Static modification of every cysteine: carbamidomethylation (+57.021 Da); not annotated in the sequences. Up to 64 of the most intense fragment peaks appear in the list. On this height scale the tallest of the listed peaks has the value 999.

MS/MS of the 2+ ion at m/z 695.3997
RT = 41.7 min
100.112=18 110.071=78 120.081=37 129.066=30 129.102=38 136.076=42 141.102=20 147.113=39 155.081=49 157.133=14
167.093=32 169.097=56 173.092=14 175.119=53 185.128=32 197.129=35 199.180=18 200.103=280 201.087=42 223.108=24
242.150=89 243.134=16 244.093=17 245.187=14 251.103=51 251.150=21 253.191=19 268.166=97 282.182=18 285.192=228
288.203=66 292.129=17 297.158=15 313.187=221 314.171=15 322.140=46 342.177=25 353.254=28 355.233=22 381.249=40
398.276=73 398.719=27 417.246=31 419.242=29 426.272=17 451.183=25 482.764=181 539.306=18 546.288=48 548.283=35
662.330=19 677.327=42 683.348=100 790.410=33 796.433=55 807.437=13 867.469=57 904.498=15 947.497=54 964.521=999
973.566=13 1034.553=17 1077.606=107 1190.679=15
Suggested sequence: AGALLPAIHEQ(+0.98)LR (near certain, 99%)
Molecular formula: C62H104N18O18
Precursor mass error: +5.2 ppm
Source protein: Laminin subunit alpha-5 (LAMA5, O15230)
Neutral mass: 1388.785 Da
Order taken from the database: A1-G2
Assigned peaks:
  110.071 Imm-H
  129.066 b2
  141.102 internal PA-CO
  157.133 internal AL-CO
  169.097 internal PA
  175.119 y1
  185.128 internal AL
  200.103 b3
  242.150 internal GAL
  243.134 internal Q(+0.98)L
  251.150 internal IH
  282.182 internal LPA
  285.192 a4
  288.203 y2
  313.187 b4
  355.233 internal GALL
  398.276 a5
  398.719 y6 2+
  417.246 y3
  419.242 internal PAIH
  426.272 b5
  482.764 y8 2+
  539.306 y9 2+
  546.288 y4
  548.283 internal PAIHE
  677.327 internal PAIHEQ(+0.98)
  683.348 y5
  796.433 y6
  867.469 y7
  947.497 y8-NH3
  964.521 y8
  1077.606 y9
  1190.679 y10

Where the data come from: The analysed material came from Homo sapiens. Recorded for this sample: clinical group: histologically normal; time: adult; material: lung; extract: basic reversed-phase peptide fractionation; method: basic reversed-phase fractionation, LTQ Orbitrap Velos; fraction: 19. Proteins were cut into peptides with trypsin. Fragment ions were generated by HCD.